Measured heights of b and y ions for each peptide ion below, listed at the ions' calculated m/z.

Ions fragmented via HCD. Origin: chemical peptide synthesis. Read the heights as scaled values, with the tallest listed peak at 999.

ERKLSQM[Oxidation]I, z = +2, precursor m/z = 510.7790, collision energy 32
132.102: 153 = y1
279.137: 688 = y2
286.151: 154 = b2
371.714: 125 = b6++
445.232: 493 = b7++
446.258: 204 = y7++
494.228: 46 = y4
527.330: 474 = b4
614.362: 313 = b5
735.407: 54 = y6
742.421: 999 = b6
889.456: 119 = b7

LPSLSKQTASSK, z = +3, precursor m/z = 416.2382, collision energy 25
147.113: 56 = y1
211.144: 58 = b2
234.145: 31 = y2
298.176: 21 = b3
311.164: 14 = y6++
321.177: 37 = y3
375.211: 9 = y7++
392.214: 37 = y4
411.260: 5 = b4
418.727: 68 = y8++
475.269: 84 = y9++
493.262: 81 = y5
498.292: 6 = b5
518.785: 463 = y10++
567.312: 999 = y11++
621.320: 51 = y6
626.387: 15 = b6
749.415: 23 = y7
836.447: 66 = y8
949.531: 20 = y9
1036.563: 16 = y10

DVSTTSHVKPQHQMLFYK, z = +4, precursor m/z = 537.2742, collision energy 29
147.113: 99 = y1
215.103: 128 = b2
302.135: 10 = b3
310.176: 34 = y2
457.245: 17 = y3
483.747: 18 = y7++
519.278: 49 = y12+++
548.289: 46 = y13+++
570.329: 11 = y4
581.971: 86 = y14+++
596.303: 49 = y9++
615.654: 97 = y15+++
644.665: 999 = y16+++
660.350: 45 = y10++
667.328: 20 = b17+++
677.688: 13 = y17+++
701.369: 33 = y5
709.884: 43 = y11++
778.414: 30 = y12++
821.930: 27 = y13++
829.428: 24 = y6
872.454: 49 = y14++
966.487: 18 = y7
966.493: 18 = y16++
1191.598: 10 = y9

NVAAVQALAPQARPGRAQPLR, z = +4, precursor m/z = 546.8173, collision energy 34
175.119: 141 = y1
214.119: 420 = b2
257.161: 14 = y4++
285.156: 265 = b3
356.193: 155 = b4
385.256: 15 = y3
447.767: 33 = y8++
449.597: 107 = y12+++
455.261: 34 = b5
473.276: 132 = y13+++
510.971: 199 = y14+++
513.314: 10 = y4
534.650: 389 = y15+++
577.336: 724 = y16+++
584.352: 22 = y5
610.359: 531 = y17+++
625.365: 11 = y11++
634.038: 502 = y18+++
654.357: 18 = b7
657.717: 999 = y19+++
673.892: 222 = y12++
694.394: 148 = b14++
709.410: 176 = y13++
765.952: 172 = y14++
767.441: 19 = b8
801.471: 262 = y15++
836.474: 11 = b17++
865.500: 145 = y16++
915.034: 24 = y17++

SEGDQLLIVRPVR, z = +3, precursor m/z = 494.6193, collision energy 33
175.119: 92 = y1
217.082: 150 = b2
264.174: 5 = y4++
274.103: 17 = b3
313.708: 15 = y5++
370.250: 56 = y6++
371.240: 31 = y3
389.130: 4 = b4
426.793: 86 = y7++
483.335: 94 = y8++
547.364: 266 = y9++
604.877: 88 = y10++
626.410: 7 = y5
633.388: 999 = y11++
697.909: 53 = y12++
739.494: 8 = y6
852.578: 7 = y7

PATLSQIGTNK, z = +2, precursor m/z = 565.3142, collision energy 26
147.113: 47 = y1
169.097: 525 = b2
261.156: 94 = y2
270.145: 364 = b3
362.203: 66 = y3
383.229: 133 = b4
419.225: 278 = y4
430.745: 5 = y8++
470.261: 45 = b5
481.269: 24 = y9++
516.788: 19 = y10++
532.309: 175 = y5
598.320: 84 = b6
660.367: 134 = y6
711.404: 97 = b7
747.400: 739 = y7
768.425: 8 = b8
860.484: 367 = y8
869.473: 19 = b9
961.531: 999 = y9
983.516: 21 = b10
1032.568: 413 = y10

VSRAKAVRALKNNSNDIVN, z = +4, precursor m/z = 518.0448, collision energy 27
133.061: 983 = y1
232.129: 93 = y2
434.777: 11 = b8++
470.288: 12 = b13+++
470.296: 12 = b9++
486.267: 10 = y13+++
526.838: 67 = b10++
537.313: 49 = b15+++
552.644: 9 = y15+++
575.655: 999 = b16+++
576.323: 299 = y16+++
590.885: 16 = b11++
613.350: 865 = b17+++
646.373: 360 = b18+++
647.907: 14 = b12++
704.928: 34 = b13++
748.444: 17 = b14++
805.466: 29 = b15++
862.979: 96 = b16++
863.982: 29 = y16++
919.521: 64 = b17++

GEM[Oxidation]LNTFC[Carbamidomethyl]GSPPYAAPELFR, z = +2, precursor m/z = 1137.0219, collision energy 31
175.119: 77 = y1
322.187: 42 = y2
334.107: 280 = b3
435.271: 74 = y3
447.191: 44 = b4
580.809: 77 = y10++
661.367: 567 = y5
732.404: 260 = y6
803.441: 146 = y7
1063.557: 108 = y9
1113.434: 32 = b10
1160.610: 999 = y10
1247.642: 77 = y11
1304.663: 248 = y12
1464.694: 283 = y13
1611.762: 137 = y14
1712.810: 65 = y15